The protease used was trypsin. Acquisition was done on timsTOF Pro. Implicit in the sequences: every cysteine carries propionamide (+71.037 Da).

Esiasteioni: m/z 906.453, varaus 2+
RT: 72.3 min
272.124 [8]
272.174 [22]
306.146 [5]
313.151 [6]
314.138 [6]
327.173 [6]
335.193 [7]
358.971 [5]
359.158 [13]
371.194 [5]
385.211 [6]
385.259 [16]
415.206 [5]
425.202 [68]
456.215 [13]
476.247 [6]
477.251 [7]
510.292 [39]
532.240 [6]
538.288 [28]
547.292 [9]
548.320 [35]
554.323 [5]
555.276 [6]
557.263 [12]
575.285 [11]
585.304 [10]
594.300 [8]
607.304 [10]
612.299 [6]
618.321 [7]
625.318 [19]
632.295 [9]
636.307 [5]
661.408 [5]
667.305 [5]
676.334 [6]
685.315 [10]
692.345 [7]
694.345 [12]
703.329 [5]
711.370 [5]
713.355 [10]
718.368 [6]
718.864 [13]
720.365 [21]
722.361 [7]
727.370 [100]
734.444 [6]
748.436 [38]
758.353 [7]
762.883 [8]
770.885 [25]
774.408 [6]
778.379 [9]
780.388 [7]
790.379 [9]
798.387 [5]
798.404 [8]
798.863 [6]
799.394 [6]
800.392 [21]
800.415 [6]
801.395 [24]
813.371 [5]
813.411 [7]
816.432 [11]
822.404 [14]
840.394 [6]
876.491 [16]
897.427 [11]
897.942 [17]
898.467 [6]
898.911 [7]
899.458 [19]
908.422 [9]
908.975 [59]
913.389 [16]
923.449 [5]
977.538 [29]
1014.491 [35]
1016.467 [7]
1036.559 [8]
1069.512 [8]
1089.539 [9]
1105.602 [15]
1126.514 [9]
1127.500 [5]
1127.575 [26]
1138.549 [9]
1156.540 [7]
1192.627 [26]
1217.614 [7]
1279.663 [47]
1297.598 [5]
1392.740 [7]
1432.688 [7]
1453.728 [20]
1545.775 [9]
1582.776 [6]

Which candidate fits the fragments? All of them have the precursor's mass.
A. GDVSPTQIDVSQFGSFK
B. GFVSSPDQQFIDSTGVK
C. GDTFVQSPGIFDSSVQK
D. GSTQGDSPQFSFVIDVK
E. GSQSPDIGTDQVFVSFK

Option A.

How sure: 99%
Peaks accounted for: {"585.304": "y5", "713.355": "y6", "800.392": "y7", "899.458": "y8", "1014.491": "y9", "1127.575": "y10", "1453.728": "y13", "727.370": "y13^2+", "770.885": "y14^2+", "272.124": "b3", "359.158": "b4", "456.215": "b5", "557.263": "b6", "685.315": "b7", "798.404": "b8", "555.276": "y10-H2O^2+", "718.368": "y13-H2O^2+", "718.864": "y13-NH3^2+", "667.305": "b7-H2O", "780.388": "b8-H2O", "897.427": "prec-H2O^2+", "897.942": "prec-NH3^2+", "385.211": "internal VSPT"}